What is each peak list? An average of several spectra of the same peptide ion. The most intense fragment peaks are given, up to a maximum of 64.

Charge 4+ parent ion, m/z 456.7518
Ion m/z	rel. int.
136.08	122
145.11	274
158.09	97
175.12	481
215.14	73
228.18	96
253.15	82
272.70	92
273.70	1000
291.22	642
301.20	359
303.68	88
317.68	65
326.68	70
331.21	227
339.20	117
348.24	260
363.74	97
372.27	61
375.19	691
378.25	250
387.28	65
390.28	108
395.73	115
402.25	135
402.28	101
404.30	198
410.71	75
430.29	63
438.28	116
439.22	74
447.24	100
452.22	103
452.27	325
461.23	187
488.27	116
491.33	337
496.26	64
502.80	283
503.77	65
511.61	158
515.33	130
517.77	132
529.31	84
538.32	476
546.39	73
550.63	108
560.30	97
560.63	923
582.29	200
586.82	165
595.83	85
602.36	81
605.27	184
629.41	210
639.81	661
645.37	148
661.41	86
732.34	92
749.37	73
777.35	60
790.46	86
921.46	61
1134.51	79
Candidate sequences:
  [iTRAQ4plex]-FGREDATLEDVK[iTRAQ4plex]R, probability 99%
Formula: C73[13C]6H130N22[15N]2O25; Theoretical neutral mass: 1822.9781 Da; Cleavages seen: 10 of 12; From protein: Multidrug resistance protein 1 (PF3D7_0523000, Q7K6A5); Organism: Plasmodium falciparum; Stretches of unproven order: G2-R3, V11-K12
Fragment annotation: 145.11 -> whole tag, 158.09 -> y1-NH3, 175.12 -> y1, 215.14 -> internal TL, 253.15 -> b3²⁺, 273.70 -> y3²⁺, 317.68 -> b4²⁺, 331.21 -> y4²⁺, 372.27 -> internal VK[iTRAQ4plex], 375.19 -> b5²⁺, 395.73 -> y5²⁺, 410.71 -> b6²⁺, 430.29 -> y2-NH3, 452.22 -> b7-H2O²⁺, 452.27 -> y6²⁺, 461.23 -> b7²⁺, 488.27 -> b3-NH3, 502.80 -> y7²⁺, 511.61 -> y12³⁺, 517.77 -> b8²⁺, 529.31 -> y8-H2O²⁺, 538.32 -> y8²⁺, 546.39 -> y3, 550.63 -> b12³⁺, 582.29 -> b9²⁺, 586.82 -> y9-H2O²⁺, 595.83 -> y9²⁺, 639.81 -> b10²⁺, 661.41 -> y4, 732.34 -> b5-NH3, 749.37 -> b5, 790.46 -> y5, 921.46 -> b7

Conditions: Taxonomy: Plasmodium falciparum. The peptide ions were fragmented by HCD.